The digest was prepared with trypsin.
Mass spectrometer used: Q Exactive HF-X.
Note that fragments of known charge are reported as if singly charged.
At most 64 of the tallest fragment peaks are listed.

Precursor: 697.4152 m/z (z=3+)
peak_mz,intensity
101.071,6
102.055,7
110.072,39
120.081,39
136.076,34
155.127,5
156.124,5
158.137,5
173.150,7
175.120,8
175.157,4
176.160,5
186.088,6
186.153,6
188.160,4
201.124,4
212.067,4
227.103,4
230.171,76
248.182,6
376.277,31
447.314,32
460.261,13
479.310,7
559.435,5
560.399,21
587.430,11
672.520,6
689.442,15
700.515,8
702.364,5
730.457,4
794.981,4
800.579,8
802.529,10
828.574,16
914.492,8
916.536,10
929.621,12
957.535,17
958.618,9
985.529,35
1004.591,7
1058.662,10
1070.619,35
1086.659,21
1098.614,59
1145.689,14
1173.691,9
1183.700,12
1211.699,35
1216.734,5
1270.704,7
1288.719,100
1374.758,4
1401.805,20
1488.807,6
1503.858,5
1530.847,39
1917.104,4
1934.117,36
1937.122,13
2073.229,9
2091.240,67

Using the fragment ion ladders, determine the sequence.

The precursor sits at m/z 697.4152 with charge 3+, so the neutral mass is 2089.224 Da.

The y ladder begins at 19.018 (water plus a proton) and is read from the C-terminus:
y1 376.277: +357.259 = K(+229.16)
y2 447.314: +71.037 = A
y3 560.399: +113.085 = L/I
y4 689.442: +129.043 = E
y5 802.529: +113.087 = L/I
y7 1004.591: +202.062 = maybe A + M, or D + S; order not shown
Delta (MH+ - last y): 1085.64 = a gap, left open

Beginning at a proton (1.007), read the b ions from the N-terminus:
b1 587.430: +586.423 = K(+229.16) with the terminal +229.16
b2 700.515: +113.085 = L/I
b3 828.574: +128.059 = Q
b5 1086.659: +258.085 = possibly E + E
b6 1173.691: +87.032 = S
b7 1288.719: +115.028 = D
b8 1401.805: +113.086 = L/I
b9 1530.847: +129.042 = E
From the last b ion to the whole peptide (MH+ - H2O): 541.37 = a gap, left open

That gives [TMT6plex]-K[TMT6plex]LQ(258.085 Da)SDLELAK[TMT6plex]; these steps do not settle the rest. L is written for L/I.

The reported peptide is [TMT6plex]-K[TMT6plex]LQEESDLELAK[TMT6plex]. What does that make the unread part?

258.085: EE, 258.085 by calculation
The peptide's calculated mass is 2089.224 Da.

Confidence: very high, 99%
Peaks accounted for: imm Q at 101.071, imm E at 102.055, whole tag at 230.171, y1 at 376.277, y2 at 447.314, b4++ at 479.310, a1 at 559.435, y3 at 560.399, b1 at 587.430, a2 at 672.520, y4 at 689.442, b2 at 700.515, a3 at 800.579, y5 at 802.529, b3 at 828.574, y7 at 1004.591, a5 at 1058.662, b5 at 1086.659, a6 at 1145.689, b6 at 1173.691, b7-H2O at 1270.704, b7 at 1288.719, b8 at 1401.805, b9 at 1530.847